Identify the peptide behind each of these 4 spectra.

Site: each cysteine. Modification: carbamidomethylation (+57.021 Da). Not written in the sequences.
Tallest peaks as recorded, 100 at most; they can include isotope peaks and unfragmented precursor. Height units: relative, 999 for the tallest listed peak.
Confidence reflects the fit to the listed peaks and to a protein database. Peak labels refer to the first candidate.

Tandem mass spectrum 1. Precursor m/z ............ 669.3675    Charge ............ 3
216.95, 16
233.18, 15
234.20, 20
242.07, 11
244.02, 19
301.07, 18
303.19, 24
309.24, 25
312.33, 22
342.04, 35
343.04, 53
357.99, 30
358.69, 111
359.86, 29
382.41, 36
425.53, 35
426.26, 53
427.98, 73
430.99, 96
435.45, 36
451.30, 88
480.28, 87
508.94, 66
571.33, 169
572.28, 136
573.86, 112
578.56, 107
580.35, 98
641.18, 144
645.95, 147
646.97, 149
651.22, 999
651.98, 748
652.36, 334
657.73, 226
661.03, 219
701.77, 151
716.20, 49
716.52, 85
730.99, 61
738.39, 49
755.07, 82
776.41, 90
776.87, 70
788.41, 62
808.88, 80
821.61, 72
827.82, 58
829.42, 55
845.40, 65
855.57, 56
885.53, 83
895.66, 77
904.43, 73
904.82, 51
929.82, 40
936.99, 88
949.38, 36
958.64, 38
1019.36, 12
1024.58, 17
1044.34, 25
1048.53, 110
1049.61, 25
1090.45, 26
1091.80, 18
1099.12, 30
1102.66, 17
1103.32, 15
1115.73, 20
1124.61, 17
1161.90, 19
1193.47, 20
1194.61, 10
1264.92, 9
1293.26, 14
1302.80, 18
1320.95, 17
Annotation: 645.95 b11^2, 358.69 y6^2, 1048.53 b9, 716.52 y6, 808.88 b14^2, 904.43 y15^2, 845.40 y7, 958.64 y8, 1049.61 b9 M+1, 312.33 b3
Best hit: VVILPYFTDIEPDLFPK
ID confidence: high
Calculated monoisotopic mass: 2005.0812 Da
Precursor error: -0.3 ppm
Matched intensity: 11%
Source protein: Protein disulfide-isomerase EUG1 (EUG1, P32474)

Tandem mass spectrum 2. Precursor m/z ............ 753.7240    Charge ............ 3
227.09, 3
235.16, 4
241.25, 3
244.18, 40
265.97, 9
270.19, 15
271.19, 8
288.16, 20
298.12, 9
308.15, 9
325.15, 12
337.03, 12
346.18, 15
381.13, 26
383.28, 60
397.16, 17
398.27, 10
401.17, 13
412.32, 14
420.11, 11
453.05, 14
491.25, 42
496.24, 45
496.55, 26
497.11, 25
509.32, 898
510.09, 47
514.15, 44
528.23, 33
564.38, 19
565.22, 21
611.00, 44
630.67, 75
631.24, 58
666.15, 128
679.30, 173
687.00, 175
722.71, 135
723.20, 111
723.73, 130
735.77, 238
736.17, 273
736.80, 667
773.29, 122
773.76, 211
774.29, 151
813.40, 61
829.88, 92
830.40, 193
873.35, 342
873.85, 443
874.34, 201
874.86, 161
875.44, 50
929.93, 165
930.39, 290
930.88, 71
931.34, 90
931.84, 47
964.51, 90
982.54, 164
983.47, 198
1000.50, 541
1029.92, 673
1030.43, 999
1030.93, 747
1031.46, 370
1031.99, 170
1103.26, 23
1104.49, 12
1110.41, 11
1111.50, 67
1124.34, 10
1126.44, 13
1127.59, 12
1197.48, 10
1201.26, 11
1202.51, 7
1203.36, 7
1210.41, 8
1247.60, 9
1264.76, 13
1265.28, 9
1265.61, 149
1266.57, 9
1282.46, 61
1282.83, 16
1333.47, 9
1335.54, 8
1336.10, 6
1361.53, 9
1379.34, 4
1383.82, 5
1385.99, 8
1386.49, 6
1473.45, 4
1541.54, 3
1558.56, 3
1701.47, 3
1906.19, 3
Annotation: 1030.43 y17^2, 873.85 y14^2, 930.39 y15^2, 773.76 y12^2, 830.40 y13^2, 687.00 y17^3, 722.71 y11^2, 666.15 y10^2, 630.67 y9^2, 383.28 b4-H2O, 496.24 b5-H2O, 514.15 b5, 491.25 b10-H2O^2, 288.16 b3
Best hit: TVSLLSLTIAYQMHYPEHR
ID confidence: fairly high
Calculated monoisotopic mass: 2258.1518 Da
Precursor error: -0.7 ppm
Matched intensity: 26%
Source protein: General transcription and DNA repair factor IIH helicase subunit XPD/RAD3 (RAD3, P06839)

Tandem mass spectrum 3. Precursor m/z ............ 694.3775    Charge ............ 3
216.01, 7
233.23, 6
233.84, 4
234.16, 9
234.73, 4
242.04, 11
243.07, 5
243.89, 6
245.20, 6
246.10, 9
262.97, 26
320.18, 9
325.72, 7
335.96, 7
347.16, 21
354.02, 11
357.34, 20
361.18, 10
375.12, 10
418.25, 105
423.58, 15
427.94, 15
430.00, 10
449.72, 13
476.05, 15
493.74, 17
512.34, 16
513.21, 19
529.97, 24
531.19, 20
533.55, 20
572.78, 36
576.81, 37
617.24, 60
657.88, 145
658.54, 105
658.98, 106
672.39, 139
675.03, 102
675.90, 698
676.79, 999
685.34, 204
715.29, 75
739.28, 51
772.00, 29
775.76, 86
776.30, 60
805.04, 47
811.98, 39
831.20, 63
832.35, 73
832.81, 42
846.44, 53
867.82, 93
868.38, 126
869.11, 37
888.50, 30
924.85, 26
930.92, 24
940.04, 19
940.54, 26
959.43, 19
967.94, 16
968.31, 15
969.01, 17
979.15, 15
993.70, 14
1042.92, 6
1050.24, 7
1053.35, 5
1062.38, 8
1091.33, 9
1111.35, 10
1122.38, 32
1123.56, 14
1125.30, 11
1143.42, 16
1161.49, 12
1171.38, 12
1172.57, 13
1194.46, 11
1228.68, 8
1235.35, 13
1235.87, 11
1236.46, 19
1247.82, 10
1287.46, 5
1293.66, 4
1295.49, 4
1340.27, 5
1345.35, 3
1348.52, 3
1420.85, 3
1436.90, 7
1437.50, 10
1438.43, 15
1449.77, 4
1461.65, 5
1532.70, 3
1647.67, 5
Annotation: 868.38 b17^2, 418.25 y4, 675.03 b13-H2O^2, 775.76 b15^2, 832.35 b16^2, 617.24 b6-H2O, 846.44 y8, 1122.38 b11, 888.50 b9-H2O, 930.92 y18-H2O^2, 347.16 y3, 1123.56 b11 M+1
Best hit: TTGFDITVASELMAILALSK
ID confidence: fairly high
Calculated monoisotopic mass: 2080.1126 Da
Precursor error: -0.9 ppm
Matched intensity: 16%
Source protein: C-1-tetrahydrofolate synthase, mitochondrial (MIS1, P09440)

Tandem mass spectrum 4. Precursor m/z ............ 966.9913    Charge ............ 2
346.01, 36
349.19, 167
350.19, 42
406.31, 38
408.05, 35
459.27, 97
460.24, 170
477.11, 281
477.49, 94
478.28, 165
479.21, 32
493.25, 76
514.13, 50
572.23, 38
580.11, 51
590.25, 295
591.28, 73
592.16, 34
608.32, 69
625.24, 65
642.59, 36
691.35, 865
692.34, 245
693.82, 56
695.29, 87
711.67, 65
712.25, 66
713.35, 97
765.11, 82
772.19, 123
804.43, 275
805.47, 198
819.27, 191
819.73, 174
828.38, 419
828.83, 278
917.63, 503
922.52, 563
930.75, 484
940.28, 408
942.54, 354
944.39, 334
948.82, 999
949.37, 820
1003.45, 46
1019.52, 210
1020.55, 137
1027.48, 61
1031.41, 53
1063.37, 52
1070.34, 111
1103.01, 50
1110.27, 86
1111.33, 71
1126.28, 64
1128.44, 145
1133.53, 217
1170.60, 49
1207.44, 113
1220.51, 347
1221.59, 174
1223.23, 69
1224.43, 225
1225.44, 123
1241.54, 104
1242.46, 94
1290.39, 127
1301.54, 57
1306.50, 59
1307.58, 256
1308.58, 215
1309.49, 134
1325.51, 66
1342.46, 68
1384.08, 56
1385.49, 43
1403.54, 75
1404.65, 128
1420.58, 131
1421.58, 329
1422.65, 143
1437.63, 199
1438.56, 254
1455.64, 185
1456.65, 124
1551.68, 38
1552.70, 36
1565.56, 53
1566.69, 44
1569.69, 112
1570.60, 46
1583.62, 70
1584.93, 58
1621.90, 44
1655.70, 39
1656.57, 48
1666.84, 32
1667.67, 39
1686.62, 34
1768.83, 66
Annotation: 691.35 y6, 828.38 y15^2, 1220.51 y11, 1421.58 y13, 590.25 y5, 477.11 y4, 804.43 y7, 1307.58 y12, 1438.56 b13-NH3, 692.34 y6 M+1, 1224.43 b11-NH3, 1133.53 y10, 1308.58 y12 M+1, 1019.52 y9, 1437.63 b13-H2O, 1455.64 b13, 1221.59 y11 M+1, 460.24 y4-NH3, 349.19 y3, 1128.44 b10, 1422.65 y13 M+1, 1020.55 y9 M+1, 1404.65 y13-NH3, 1456.65 b13 M+1, 1225.44 b11-NH3 M+1, 1241.54 b11, 459.27 y4-H2O, 1242.46 b11 M+1, 695.29 b6-NH3, 493.25 b4-H2O, 1403.54 y13-H2O, 591.28 y5 M+1, 1583.62 b14, 608.32 b5-NH3, 1342.46 b12, 1325.51 b12-NH3, 1768.83 b16-NH3, 712.25 b6, 625.24 b5, 1027.48 b9, 1656.57 y15 M+1, 350.19 y3 M+1, 1655.70 y15, 1667.67 b15-NH3, 572.23 y5-H2O, 1551.68 y14-NH3, 346.01 b3-H2O, 1552.70 y14-NH3 M+1, 1666.84 b15-H2O
Best hit: LYSFNSSNNTLTIQTTK at M+1
ID confidence: fairly high
Calculated monoisotopic mass: 1930.9636 Da
Matched intensity: 49%

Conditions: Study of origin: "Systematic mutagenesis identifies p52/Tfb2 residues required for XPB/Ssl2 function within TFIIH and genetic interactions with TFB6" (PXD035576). Sample species: Saccharomyces cerevisiae. Peptides were generated by digestion with trypsin. Measured on Orbitrap Eclipse. Low-resolution MS/MS; allow 0.5 m/z on fragment masses.